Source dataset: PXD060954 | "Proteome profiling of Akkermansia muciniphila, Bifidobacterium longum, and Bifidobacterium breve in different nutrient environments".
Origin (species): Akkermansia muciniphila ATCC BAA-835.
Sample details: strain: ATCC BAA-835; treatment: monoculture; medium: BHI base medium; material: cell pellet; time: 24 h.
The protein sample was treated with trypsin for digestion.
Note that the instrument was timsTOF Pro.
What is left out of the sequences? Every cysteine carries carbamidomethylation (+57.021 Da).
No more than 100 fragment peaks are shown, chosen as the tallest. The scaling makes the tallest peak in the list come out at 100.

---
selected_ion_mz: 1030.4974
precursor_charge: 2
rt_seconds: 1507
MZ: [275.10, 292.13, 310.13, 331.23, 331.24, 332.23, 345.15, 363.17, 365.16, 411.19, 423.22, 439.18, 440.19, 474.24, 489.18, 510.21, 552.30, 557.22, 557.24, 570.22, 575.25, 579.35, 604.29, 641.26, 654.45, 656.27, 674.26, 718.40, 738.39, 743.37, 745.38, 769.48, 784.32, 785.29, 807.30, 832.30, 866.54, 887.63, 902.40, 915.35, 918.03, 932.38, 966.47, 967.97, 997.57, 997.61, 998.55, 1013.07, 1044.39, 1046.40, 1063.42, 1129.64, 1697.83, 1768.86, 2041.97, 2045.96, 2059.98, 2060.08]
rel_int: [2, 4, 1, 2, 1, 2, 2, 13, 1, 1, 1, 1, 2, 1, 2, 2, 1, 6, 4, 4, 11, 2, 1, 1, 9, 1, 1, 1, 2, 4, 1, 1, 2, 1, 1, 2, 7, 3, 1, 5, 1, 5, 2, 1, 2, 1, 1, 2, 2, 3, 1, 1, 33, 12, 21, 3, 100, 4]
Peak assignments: {"y3": 331.24, "y6": 654.45, "y7": 769.48, "y8": 866.54, "y9": 997.57, "y15": 1697.83, "y16": 1768.86, "y17++": 966.47, "b2": 292.13, "b3": 363.17, "b5": 575.25, "b8": 932.38, "b9": 1063.42, "b2-NH3": 275.10, "b3-H2O": 345.15, "b5-H2O": 557.24, "b8-NH3": 915.35, "b9-NH3": 1046.40, "prec": 2059.98, "internal PDPE": 439.18, "internal PDPEM": 570.22}
Hits:
1) QYAPDPEMMMPDPIIALK: 99%
Molecular formula: C92H146N20O27S3; Calculated monoisotopic mass: 2058.9828 Da; Error: -1.3 ppm